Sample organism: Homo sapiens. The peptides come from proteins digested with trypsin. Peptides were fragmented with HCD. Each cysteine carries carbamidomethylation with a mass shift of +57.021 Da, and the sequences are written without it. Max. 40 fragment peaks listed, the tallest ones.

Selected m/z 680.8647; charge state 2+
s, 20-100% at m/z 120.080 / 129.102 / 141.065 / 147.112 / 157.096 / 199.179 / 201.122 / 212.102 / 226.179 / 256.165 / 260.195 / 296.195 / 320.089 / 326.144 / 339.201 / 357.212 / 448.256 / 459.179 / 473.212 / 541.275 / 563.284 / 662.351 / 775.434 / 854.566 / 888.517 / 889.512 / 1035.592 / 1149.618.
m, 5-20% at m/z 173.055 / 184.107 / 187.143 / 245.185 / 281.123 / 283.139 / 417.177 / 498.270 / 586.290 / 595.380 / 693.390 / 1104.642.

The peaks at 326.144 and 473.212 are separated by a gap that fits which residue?
The interval measures 147.068 and matches phenylalanine (F), residue mass 147.068.

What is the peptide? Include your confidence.
1. [Carbamyl]-PANFLIVDGMLK | very strong

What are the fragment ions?
ion	m/z
imm. F	120.080
y1-H2O	129.102
b1	141.065
y1	147.112
int. DG	173.055
a2	184.107
b2	212.102
y2	260.195
b3	326.144
int. DGML	417.177
y4	448.256
b4	473.212
y5	563.284
b5	586.290
y6	662.351
y7	775.434
y8	888.517
y9	1035.592
y10	1149.618